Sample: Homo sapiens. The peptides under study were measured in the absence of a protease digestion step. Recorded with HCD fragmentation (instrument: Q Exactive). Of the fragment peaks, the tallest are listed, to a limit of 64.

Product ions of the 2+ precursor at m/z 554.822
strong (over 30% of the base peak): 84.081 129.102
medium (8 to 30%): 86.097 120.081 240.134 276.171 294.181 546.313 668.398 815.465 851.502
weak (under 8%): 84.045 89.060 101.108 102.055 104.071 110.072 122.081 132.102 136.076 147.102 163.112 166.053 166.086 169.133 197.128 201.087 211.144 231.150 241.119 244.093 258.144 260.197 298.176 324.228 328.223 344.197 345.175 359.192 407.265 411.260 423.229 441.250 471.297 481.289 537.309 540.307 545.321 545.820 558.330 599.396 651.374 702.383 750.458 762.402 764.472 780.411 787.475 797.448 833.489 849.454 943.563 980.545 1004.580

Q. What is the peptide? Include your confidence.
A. KETPFVFKL
Est. probability: 98%
Alternative assignments: none

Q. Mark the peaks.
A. imm(K-NH3) (84.081), imm(L/I) (86.097), imm(F) (120.081), p-NH3++ (546.313), y7 (851.502), b2-H2O (240.134), y1 (132.102), y8 (980.545), y2 (260.197), b2 (258.144), b7 (849.454), b6 (702.383), a1 (101.108), p-H2O++ (545.820), imm(E-H2O) (84.045), y3 (407.265), imm(E) (102.055), y6 (750.458), b2-NH3 (241.119), y7-H2O (833.489), internal-PFV (344.197), b3 (359.192)
Apparently also in the isolation window: KESPLLFKF (2+), giving y1 (166.086), y2 (294.181), b3 (345.175), y3 (441.250), b6 (668.398), y6 (764.472), b7 (815.465), b8 (943.563)